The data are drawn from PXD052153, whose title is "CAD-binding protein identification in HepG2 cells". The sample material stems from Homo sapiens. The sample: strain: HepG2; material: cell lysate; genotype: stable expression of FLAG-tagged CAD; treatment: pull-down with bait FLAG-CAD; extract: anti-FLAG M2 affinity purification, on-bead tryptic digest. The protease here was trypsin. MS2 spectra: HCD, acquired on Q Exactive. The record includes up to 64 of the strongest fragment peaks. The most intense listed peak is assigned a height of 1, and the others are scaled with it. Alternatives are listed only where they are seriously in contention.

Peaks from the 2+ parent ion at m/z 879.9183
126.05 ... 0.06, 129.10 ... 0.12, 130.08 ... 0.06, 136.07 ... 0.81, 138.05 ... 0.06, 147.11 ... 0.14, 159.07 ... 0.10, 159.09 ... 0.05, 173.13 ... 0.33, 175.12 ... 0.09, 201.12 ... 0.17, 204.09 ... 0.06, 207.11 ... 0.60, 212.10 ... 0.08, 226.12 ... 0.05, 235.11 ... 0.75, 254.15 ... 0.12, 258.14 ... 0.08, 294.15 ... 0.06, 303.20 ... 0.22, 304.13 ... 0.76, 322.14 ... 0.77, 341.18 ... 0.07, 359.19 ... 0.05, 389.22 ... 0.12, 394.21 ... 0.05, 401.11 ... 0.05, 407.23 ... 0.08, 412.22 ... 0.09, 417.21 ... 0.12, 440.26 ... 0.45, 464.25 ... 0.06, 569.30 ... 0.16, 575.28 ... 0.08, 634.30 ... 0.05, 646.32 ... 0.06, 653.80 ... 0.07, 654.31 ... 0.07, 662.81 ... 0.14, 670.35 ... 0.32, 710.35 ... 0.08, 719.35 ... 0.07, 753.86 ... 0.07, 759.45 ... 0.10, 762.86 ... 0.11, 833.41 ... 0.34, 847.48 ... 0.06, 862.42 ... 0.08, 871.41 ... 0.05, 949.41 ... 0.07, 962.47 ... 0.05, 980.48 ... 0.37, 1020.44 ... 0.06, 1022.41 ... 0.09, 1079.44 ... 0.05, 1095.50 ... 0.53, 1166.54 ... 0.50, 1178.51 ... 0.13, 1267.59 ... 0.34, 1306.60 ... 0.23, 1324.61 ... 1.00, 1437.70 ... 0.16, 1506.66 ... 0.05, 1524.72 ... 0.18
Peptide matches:
- YASLGTADFYTEHGVK	high, 99%
Modified residues: none; Formula: C80H115N19O26; Calculated mass: 1757.8261 Da; Matched intensity: 85%; Protein match: Multifunctional protein CAD (CAD, P27708); Organism: Homo sapiens; Peptide ends: one end was not made by the enzyme; Residues the ladder does not order: Y1-A2, G14-V15
Peaks accounted for: y12 (1324.61), Y immonium (136.07), b3 (322.14), b3-H2O (304.13), b2 (235.11), a2 (207.11), y9 (1095.50), y10 (1166.54), y4 (440.26), y8 (980.48), y11 (1267.59), y7 (833.41), internal-SL-CO (173.13), y6 (670.35), y12-H2O (1306.60), y3 (303.20), y14 (1524.72), internal-SL (201.12), y5 (569.30), y13 (1437.70), y12 2+ (662.81), y1 (147.11), y1-H2O (129.10), b4-H2O (417.21), y14 2+ (762.86), internal-AS (159.07), b6-H2O (575.28), internal-SLG (258.14), y13-H2O 2+ (710.35), y12-H2O 2+ (653.80), y14-H2O 2+ (753.86), y13 2+ (719.35), internal-HGV (294.15), y1-NH3 (130.08), b7-H2O (646.32), internal-SLGT (359.19), y11 2+ (634.30), y8-H2O (962.47)